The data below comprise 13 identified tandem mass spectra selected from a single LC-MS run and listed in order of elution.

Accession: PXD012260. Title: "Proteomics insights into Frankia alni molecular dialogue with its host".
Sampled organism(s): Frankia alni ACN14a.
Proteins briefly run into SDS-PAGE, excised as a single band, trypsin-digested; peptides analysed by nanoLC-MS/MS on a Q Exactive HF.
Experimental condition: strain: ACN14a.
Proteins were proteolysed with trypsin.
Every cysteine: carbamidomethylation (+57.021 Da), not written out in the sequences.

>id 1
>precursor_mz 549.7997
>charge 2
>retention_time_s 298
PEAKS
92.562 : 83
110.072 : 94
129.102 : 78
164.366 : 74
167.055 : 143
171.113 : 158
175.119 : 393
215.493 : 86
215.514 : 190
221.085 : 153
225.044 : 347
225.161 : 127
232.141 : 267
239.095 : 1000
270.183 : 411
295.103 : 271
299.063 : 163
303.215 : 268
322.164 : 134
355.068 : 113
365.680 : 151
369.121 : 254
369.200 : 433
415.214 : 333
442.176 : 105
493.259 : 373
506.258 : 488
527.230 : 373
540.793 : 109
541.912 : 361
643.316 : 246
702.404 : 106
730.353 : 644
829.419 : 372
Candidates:
1. LGVVSHHHGR 0.99
Mods: none | Calculated monoisotopic mass: 1097.5843 Da | Precursor error: +0.5 ppm | Intensity explained: 52% | Bond coverage: 9 of 9 | Protein's organism: Frankia alni | Observed mass: 1097.585 Da
Peak assignments: 175.119 is y1, 232.141 is y2, 369.200 is y3, 506.258 is y4, 643.316 is y5, 322.164 is y5++, 730.353 is y6, 365.680 is y6++, 829.419 is y7, 415.214 is y7++, 493.259 is y9++, 171.113 is b2, 270.183 is b3, 540.793 is prec-H2O++, 110.072 is immonium H

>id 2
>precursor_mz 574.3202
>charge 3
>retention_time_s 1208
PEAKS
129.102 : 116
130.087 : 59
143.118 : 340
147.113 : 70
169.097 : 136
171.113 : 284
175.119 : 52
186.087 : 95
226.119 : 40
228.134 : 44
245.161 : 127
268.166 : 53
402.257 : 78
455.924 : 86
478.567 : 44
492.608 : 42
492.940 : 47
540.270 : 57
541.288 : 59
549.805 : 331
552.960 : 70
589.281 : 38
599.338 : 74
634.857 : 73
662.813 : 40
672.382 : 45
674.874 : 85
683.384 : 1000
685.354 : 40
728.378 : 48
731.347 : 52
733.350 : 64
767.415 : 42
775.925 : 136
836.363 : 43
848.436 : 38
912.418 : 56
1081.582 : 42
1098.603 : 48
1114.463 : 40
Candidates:
1. GLGQPAVPQKEVDRAR 0.99
Mods: none | Calculated monoisotopic mass: 1719.9380 Da | Precursor error: +0.4 ppm | Intensity explained: 71% | Bond coverage: 8 of 15 | Protein's organism: Frankia alni | Observed mass: 1719.939 Da
Peak assignments: 175.119 is y1, 402.257 is y3, 1098.603 is y9, 549.805 is y9++, 599.338 is y10++, 634.857 is y11++, 683.384 is y12++, 775.925 is y14++, 171.113 is b2, 228.134 is b3, 1081.582 is y9-NH3, 541.288 is y9-NH3++, 674.874 is y12-NH3++, 767.415 is y14-NH3++, 143.118 is a2, 169.097 is internal PA, 186.087 is internal GQ, 226.119 is internal QP, 268.166 is internal PAV

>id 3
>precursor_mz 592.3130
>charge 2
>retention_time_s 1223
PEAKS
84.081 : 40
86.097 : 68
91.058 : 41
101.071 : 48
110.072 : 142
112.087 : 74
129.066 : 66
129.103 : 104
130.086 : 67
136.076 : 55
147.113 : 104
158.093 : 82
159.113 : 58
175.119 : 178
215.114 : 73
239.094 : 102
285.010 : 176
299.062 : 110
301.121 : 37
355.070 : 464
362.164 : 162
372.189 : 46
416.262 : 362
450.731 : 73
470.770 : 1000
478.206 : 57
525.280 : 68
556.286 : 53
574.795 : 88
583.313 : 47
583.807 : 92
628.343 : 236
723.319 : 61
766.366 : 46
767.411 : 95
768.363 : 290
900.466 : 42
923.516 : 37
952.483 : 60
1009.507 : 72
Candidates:
1. GADGVRPDLAGR 0.99
Mods: none | Calculated monoisotopic mass: 1182.6105 Da | Precursor error: +0.8 ppm | Intensity explained: 55% | Bond coverage: 6 of 11 | Protein's organism: Frankia alni | Observed mass: 1182.611 Da
Peak assignments: 175.119 is y1, 416.262 is y4, 628.343 is y6, 470.770 is y9++, 129.066 is b2, 556.286 is b6, 768.363 is b8, 952.483 is b10, 1009.507 is b11, 158.093 is y1-NH3, 215.114 is y2-NH3, 767.411 is y7-NH3, 101.071 is a2, 583.313 is prec-H2O++, 86.097 is immonium L/I, 112.087 is immonium R-NH3

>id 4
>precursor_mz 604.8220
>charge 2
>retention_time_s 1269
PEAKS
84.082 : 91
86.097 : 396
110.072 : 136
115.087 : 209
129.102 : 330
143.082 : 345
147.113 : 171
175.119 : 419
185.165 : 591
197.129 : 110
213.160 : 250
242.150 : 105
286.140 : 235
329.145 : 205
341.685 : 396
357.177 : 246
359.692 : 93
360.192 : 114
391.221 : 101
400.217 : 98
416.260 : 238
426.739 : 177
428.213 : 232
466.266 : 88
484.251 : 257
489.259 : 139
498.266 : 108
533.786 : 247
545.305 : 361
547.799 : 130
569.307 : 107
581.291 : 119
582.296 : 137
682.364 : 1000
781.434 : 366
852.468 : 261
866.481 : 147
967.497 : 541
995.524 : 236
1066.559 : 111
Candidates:
1. AAVDAVHEAAVR 0.99
Mods: none | Calculated monoisotopic mass: 1207.6309 Da | Precursor error: -1.2 ppm | Intensity explained: 64% | Bond coverage: 9 of 11 | Protein's organism: Frankia alni | Observed mass: 1207.629 Da
Peak assignments: 175.119 is y1, 416.260 is y4, 545.305 is y5, 682.364 is y6, 341.685 is y6++, 781.434 is y7, 391.221 is y7++, 852.468 is y8, 426.739 is y8++, 967.497 is y9, 484.251 is y9++, 1066.559 is y10, 533.786 is y10++, 569.307 is y11++, 143.082 is b2, 242.150 is b3, 357.177 is b4, 428.213 is b5, 115.087 is a2, 400.217 is a5, 286.140 is internal AVD, 110.072 is immonium H

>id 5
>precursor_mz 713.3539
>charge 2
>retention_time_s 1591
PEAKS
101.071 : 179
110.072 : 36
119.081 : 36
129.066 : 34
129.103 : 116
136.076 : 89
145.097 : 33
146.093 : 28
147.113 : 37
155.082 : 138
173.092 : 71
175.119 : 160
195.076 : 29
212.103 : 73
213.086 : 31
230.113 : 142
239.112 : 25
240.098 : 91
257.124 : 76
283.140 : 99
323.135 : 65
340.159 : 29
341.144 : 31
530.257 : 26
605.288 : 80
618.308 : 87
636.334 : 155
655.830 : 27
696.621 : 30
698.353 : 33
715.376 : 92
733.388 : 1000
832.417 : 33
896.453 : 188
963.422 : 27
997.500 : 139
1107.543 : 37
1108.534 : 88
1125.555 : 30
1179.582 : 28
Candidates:
1. ATQQTYPPGSTFK 0.99
Mods: none | Calculated monoisotopic mass: 1424.6936 Da | Precursor error: -0.2 ppm | Intensity explained: 77% | Bond coverage: 7 of 12 | Protein's organism: Frankia alni | Observed mass: 1424.693 Da
Peak assignments: 147.113 is y1, 636.334 is y6, 733.388 is y7, 896.453 is y8, 997.500 is y9, 1125.555 is y10, 173.092 is b2, 530.257 is b5, 129.103 is y1-H2O, 715.376 is y7-H2O, 1107.543 is y10-H2O, 1108.534 is y10-NH3, 618.308 is y11-H2O++, 155.082 is b2-H2O, 283.140 is b3-H2O, 145.097 is a2, 212.103 is internal TQ-H2O, 230.113 is internal TQ, 257.124 is internal QQ, 101.071 is immonium Q, 136.076 is immonium Y

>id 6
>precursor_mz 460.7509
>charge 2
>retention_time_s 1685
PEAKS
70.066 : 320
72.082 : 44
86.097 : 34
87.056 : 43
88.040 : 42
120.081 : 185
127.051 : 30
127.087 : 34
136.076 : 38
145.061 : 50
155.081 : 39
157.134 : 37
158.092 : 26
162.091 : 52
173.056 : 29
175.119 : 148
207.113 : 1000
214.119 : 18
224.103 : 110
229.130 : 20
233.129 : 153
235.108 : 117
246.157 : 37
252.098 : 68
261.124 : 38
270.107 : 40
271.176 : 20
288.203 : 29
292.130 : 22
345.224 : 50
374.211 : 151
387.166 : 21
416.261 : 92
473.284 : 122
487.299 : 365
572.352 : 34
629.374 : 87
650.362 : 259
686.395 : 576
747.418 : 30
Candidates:
1. SFGGVQVAR 0.99
Mods: none | Calculated monoisotopic mass: 919.4876 Da | Precursor error: -0.3 ppm | Intensity explained: 54% | Bond coverage: 7 of 8 | Protein's organism: Frankia alni | Observed mass: 919.487 Da
Peak assignments: 175.119 is y1, 246.157 is y2, 345.224 is y3, 473.284 is y4, 572.352 is y5, 629.374 is y6, 686.395 is y7, 235.108 is b2, 292.130 is b3, 158.092 is y1-NH3, 229.130 is y2-NH3, 207.113 is a2, 214.119 is internal GGV, 72.082 is immonium V, 120.081 is immonium F
Probably co-isolated: DGPYAQLR/2 at m/z 460.24, with 173.056 is b2, 270.107 is b3, 288.203 is y2, 416.261 is y3, 487.299 is y4, 650.362 is y5, 747.418 is y6

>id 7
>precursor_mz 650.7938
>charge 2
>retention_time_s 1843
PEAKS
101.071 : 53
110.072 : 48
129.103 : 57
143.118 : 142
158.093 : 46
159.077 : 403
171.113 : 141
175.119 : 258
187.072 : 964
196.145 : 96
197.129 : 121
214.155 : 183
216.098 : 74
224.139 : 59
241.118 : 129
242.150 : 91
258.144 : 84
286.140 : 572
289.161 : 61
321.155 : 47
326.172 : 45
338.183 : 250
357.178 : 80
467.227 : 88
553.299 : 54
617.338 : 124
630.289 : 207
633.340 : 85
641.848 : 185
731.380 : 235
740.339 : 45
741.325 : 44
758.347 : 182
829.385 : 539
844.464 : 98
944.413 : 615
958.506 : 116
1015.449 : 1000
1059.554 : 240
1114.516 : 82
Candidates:
1. DAVADAQYEYR 0.99
Mods: none | Calculated monoisotopic mass: 1299.5731 Da | Precursor error: -0.1 ppm | Intensity explained: 75% | Bond coverage: 9 of 10 | Protein's organism: Frankia alni | Observed mass: 1299.573 Da
Peak assignments: 175.119 is y1, 338.183 is y2, 467.227 is y3, 630.289 is y4, 758.347 is y5, 829.385 is y6, 944.413 is y7, 1015.449 is y8, 1114.516 is y9, 187.072 is b2, 286.140 is b3, 357.178 is b4, 158.093 is y1-NH3, 321.155 is y2-NH3, 740.339 is y5-H2O, 741.325 is y5-NH3, 159.077 is a2, 258.144 is a3, 143.118 is internal AV-CO, 171.113 is internal AV, 242.150 is internal AVA, 101.071 is immonium Q

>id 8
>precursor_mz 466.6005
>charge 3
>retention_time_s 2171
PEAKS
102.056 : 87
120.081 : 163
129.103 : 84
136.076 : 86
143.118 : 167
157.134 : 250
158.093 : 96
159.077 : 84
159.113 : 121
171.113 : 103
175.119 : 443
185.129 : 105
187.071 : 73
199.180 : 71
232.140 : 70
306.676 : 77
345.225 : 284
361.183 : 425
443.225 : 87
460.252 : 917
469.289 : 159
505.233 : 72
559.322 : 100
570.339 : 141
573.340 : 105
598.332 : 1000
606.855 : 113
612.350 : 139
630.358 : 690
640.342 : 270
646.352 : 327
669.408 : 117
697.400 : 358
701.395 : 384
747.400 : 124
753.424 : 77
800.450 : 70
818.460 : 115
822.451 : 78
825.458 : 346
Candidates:
1. RLGAAEVAGIVGER 0.99
Mods: none | Calculated monoisotopic mass: 1396.7787 Da | Precursor error: +0.7 ppm | Intensity explained: 68% | Bond coverage: 8 of 13 | Protein's organism: Frankia alni | Observed mass: 1396.780 Da
Peak assignments: 175.119 is y1, 361.183 is y3, 460.252 is y4, 573.340 is y5, 630.358 is y6, 701.395 is y7, 469.289 is b5, 598.332 is b6, 697.400 is b7, 825.458 is b9, 158.093 is y1-NH3, 443.225 is y4-NH3, 306.676 is y6-H2O++, 570.339 is a6, 669.408 is a7, 143.118 is internal LG-CO, 159.077 is internal GE-CO, 171.113 is internal LG, 187.071 is internal GE, 102.056 is immonium E

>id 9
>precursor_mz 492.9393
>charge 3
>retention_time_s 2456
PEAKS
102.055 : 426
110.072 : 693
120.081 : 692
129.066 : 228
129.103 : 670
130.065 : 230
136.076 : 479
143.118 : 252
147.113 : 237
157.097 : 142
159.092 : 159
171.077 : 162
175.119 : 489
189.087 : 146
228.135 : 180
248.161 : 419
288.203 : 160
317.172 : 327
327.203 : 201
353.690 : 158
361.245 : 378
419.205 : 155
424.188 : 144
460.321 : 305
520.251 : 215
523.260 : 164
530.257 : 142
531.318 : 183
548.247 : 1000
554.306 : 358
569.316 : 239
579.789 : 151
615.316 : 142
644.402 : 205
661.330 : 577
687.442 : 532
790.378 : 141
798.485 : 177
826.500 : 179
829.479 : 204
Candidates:
1. FRDELEGGLVITK 0.99
Mods: none | Calculated monoisotopic mass: 1475.7984 Da | Precursor error: -1.6 ppm | Intensity explained: 48% | Bond coverage: 7 of 12 | Protein's organism: Frankia alni | Observed mass: 1475.796 Da
Peak assignments: 147.113 is y1, 248.161 is y2, 361.245 is y3, 687.442 is y7, 419.205 is b3, 548.247 is b4, 661.330 is b5, 790.378 is b6, 129.103 is y1-H2O, 520.251 is a4, 228.135 is internal GGL, 327.203 is internal GGLV, 102.055 is immonium E, 120.081 is immonium F

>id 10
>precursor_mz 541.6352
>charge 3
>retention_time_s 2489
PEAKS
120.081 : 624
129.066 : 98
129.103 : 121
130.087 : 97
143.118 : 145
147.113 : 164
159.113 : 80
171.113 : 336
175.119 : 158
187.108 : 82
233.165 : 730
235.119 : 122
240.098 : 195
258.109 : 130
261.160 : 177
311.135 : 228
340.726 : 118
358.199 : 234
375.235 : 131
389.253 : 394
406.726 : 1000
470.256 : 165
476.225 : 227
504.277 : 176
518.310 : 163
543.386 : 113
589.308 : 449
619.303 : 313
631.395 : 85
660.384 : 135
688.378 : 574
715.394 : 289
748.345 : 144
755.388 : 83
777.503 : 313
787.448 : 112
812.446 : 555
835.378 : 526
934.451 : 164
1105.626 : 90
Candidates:
1. FIEQAAADPHVLAIK 0.99
Mods: none | Calculated monoisotopic mass: 1621.8828 Da | Precursor error: +0.6 ppm | Intensity explained: 32% | Bond coverage: 5 of 14 | Protein's organism: Frankia alni | Observed mass: 1621.884 Da
Peak assignments: 147.113 is y1, 543.386 is y5, 340.726 is y6++, 777.503 is y7, 389.253 is y7++, 261.160 is b2, 129.103 is y1-H2O, 130.087 is y1-NH3, 233.165 is a2, 258.109 is internal AAD, 518.310 is internal PHVLA, 631.395 is internal PHVLAI, 120.081 is immonium F
Probably co-isolated: GRFDLVVSEDEVTR/3 at m/z 541.28, with 175.119 is y1, 375.235 is y3, 476.225 is b4, 504.277 is y4, 589.308 is b5, 619.303 is y5, 688.378 is b6, 748.345 is y6, 787.448 is b7, 835.378 is y7, 934.451 is y8

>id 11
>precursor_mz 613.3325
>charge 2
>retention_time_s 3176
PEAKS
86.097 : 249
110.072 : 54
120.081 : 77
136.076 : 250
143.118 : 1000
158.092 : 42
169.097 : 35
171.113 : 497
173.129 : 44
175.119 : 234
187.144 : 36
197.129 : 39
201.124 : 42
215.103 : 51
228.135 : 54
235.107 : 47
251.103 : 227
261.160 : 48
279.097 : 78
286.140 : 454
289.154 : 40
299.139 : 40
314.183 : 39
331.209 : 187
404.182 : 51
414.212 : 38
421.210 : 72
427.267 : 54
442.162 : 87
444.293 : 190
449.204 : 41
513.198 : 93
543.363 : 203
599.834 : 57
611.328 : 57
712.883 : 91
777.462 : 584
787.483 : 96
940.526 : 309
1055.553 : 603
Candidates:
1. AVDYYAVLGVR 0.99
Mods: none | Calculated monoisotopic mass: 1224.6503 Da | Precursor error: +0.1 ppm | Intensity explained: 86% | Bond coverage: 7 of 10 | Protein's organism: Frankia alni | Observed mass: 1224.650 Da
Peak assignments: 175.119 is y1, 331.209 is y3, 444.293 is y4, 543.363 is y5, 777.462 is y7, 940.526 is y8, 1055.553 is y9, 171.113 is b2, 286.140 is b3, 449.204 is b4, 158.092 is y1-NH3, 314.183 is y3-NH3, 427.267 is y4-NH3, 143.118 is a2, 421.210 is a4, 215.103 is internal VD, 235.107 is internal YA, 251.103 is internal DY-CO, 279.097 is internal DY, 442.162 is internal DYY, 513.198 is internal DYYA, 86.097 is immonium L/I, 136.076 is immonium Y

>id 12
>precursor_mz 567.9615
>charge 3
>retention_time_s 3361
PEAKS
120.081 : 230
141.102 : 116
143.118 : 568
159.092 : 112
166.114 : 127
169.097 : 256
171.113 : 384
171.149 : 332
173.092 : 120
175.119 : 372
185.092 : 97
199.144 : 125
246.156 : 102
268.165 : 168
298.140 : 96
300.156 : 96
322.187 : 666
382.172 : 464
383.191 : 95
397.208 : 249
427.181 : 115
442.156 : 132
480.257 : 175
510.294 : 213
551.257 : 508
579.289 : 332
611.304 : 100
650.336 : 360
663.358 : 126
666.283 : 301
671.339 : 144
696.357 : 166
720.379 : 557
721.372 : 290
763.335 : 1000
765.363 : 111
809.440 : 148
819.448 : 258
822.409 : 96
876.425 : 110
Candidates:
1. VVPAEELAATAAGFAER 0.90
Mods: none | Calculated monoisotopic mass: 1700.8733 Da | Precursor error: -6.3 ppm | Intensity explained: 28% | Bond coverage: 6 of 16 | Protein's organism: Frankia alni | Observed mass: 1700.863 Da
Peak assignments: 175.119 is y1, 579.289 is y5, 721.372 is y7, 822.409 is y8, 199.144 is b2, 809.440 is b8, 876.425 is y9-NH3, 171.149 is a2, 268.165 is internal VPA, 298.140 is internal PAE, 397.208 is internal VPAE, 427.181 is internal PAEE, 611.304 is internal PAEELA, 120.081 is immonium F
Probably co-isolated: QSGVEVAIVVGGGNLFR/3 at m/z 567.98, with 322.187 is y2, 663.358 is y6, 671.339 is b7, 720.379 is y7, 819.448 is y8

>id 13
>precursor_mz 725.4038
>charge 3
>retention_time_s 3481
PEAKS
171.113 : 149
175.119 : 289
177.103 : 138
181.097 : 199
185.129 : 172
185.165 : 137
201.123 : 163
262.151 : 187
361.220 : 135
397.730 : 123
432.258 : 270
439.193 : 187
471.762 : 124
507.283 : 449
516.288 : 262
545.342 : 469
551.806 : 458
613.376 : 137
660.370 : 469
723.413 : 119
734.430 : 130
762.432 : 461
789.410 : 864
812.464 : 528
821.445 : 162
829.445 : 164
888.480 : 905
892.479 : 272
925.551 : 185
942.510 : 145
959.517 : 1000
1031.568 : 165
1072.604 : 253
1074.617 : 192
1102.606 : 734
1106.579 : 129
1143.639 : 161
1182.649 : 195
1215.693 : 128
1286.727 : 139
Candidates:
1. FRIPTFPTAALAVEDLAVSR 0.99
Mods: none | Calculated monoisotopic mass: 2173.1895 Da | Precursor error: +0.0 ppm | Intensity explained: 73% | Bond coverage: 12 of 19 | Protein's organism: Frankia alni | Observed mass: 2173.190 Da
Peak assignments: 175.119 is y1, 262.151 is y2, 361.220 is y3, 432.258 is y4, 545.342 is y5, 660.370 is y6, 789.410 is y7, 888.480 is y8, 959.517 is y9, 1072.604 is y10, 1143.639 is y11, 762.432 is b6, 1031.568 is b9, 516.288 is b9++, 1102.606 is b10, 551.806 is b10++, 1215.693 is b11, 1286.727 is b12, 471.762 is b8-H2O++, 507.283 is b9-H2O++, 1074.617 is a10, 171.113 is internal AV, 185.129 is internal AL